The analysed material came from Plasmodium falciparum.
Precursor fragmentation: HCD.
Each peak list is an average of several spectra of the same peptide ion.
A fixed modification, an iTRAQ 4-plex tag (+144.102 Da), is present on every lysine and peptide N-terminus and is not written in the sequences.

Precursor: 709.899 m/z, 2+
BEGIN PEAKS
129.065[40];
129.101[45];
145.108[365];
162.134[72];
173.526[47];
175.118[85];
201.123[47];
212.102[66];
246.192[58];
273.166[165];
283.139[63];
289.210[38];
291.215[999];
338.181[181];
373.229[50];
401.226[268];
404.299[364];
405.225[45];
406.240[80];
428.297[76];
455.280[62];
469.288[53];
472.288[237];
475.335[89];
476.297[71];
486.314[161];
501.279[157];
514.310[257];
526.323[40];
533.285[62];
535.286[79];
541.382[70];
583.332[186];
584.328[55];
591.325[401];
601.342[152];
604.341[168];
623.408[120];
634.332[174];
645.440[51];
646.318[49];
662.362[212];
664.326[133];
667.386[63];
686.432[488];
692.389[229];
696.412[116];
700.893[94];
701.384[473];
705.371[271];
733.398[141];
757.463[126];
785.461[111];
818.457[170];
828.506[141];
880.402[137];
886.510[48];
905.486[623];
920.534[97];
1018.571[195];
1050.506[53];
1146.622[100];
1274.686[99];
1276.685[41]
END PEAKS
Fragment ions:
cleaved tag: 145.108
y1: 175.118
internal IS: 201.123
b1: 273.166
a2: 373.229
b2: 401.226
y3: 405.225
a3: 486.314
y9-NH3 2+: 501.279
b3: 514.310
y4: 533.285
b4-H2O: 583.332
b4-H2O isotope: 584.328
b4: 601.342
y5: 634.332
b5-H2O: 696.412
parent-H2O 2+: 700.893
parent-NH3 2+: 701.384
y6: 705.371
a6: 757.463
b6: 785.461
y7: 818.457
b7: 886.510
y8: 905.486
y9: 1018.571
y10: 1146.622
Ranked matches: {"QQISLATQMVR": "99%"}
Modified residues: only the fixed ones | Intensity explained: 46%